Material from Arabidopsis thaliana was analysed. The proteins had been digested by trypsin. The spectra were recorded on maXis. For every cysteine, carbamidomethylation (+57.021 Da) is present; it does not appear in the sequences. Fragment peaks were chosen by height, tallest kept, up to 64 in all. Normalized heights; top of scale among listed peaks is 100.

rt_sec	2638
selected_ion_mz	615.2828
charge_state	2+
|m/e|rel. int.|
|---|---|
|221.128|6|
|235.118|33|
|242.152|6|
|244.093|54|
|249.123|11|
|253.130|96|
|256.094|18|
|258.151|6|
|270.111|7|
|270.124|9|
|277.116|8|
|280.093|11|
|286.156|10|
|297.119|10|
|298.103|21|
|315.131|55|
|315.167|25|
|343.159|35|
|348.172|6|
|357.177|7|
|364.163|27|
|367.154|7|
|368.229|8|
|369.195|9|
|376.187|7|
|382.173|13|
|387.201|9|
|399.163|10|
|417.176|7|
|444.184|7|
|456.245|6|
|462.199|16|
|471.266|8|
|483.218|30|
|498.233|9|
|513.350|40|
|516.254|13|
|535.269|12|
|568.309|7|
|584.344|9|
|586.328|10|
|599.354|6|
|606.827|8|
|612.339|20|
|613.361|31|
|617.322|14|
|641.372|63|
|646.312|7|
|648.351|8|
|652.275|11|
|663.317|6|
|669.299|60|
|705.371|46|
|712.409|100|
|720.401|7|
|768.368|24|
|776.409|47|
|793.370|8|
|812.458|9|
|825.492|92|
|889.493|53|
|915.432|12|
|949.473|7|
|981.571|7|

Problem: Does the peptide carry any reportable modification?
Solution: Modifications to report: none.

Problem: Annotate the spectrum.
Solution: 253.130 = y2, 382.173 = y3, 483.218 = y4, 669.299 = y5, 768.368 = y6, 915.432 = y7, 315.131 = b3, 462.199 = b4, 235.118 = y2-H2O, 364.163 = y3-H2O, 297.119 = b3-H2O, 298.103 = b3-NH3, 444.184 = b4-H2O, 369.195 = internal-VWT-H2O, 376.187 = internal-EFV, 387.201 = internal-VWT, 417.176 = internal-WTE

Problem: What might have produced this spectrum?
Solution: NAEFVWTEPH (near certain, 99%)

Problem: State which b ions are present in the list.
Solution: b3 and b4.

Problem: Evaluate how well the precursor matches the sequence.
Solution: The m/z calculates to 615.2829, so the error is -0.2 ppm.

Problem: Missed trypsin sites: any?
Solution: No, none.